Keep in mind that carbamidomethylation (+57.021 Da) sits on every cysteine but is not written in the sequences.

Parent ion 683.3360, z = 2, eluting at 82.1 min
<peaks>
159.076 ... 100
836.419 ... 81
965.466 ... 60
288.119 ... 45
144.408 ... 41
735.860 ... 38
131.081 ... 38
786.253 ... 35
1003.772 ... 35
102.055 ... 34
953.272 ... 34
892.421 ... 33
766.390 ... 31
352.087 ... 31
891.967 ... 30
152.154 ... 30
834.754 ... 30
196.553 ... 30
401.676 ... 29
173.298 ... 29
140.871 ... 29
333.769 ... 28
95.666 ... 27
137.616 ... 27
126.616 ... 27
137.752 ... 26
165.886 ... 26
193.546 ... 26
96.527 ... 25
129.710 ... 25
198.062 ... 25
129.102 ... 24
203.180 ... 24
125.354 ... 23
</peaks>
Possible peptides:
* SAELEAESNLFR: 90%
Modified residues: none | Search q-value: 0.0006 | Protein's organism: Sparus aurata | Residues whose order the peaks leave open: S1-A2, A6-R12
Annotation: Imm-E 102.055 | a2 131.081 | b2 159.076 | b3 288.119 | y7 836.419 | y8 965.466

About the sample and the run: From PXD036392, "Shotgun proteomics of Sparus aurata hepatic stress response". The sample originates from Sparus aurata. Sample conditions: material: liver; trial: net handling; time: 45 days. Protein digestion was performed with trypsin. MS instrument: Q Exactive.